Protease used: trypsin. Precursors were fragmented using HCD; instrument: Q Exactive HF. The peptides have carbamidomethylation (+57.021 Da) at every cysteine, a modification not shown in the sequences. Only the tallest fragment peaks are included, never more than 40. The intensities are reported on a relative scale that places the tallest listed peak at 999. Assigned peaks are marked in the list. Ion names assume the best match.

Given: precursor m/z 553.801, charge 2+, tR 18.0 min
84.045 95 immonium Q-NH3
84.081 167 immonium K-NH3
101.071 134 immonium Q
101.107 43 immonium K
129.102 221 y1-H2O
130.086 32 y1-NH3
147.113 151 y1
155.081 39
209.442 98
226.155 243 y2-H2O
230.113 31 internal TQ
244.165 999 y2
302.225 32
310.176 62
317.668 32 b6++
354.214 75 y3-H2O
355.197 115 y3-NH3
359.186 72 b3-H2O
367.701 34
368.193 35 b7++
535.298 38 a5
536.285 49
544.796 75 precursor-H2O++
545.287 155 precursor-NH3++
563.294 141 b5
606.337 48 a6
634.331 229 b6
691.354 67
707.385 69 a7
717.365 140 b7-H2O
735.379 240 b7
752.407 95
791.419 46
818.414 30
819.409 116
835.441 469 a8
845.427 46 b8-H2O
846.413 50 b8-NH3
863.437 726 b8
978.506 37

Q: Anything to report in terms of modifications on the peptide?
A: No, none to report.

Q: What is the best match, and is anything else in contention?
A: RGYSVATQPK
Est. probability: 99%

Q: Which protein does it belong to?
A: Pentraxin family member (APCS, A0A452RBJ4, Ursus americanus), residues 140 to 149; it is shared, with other genes numbering 1.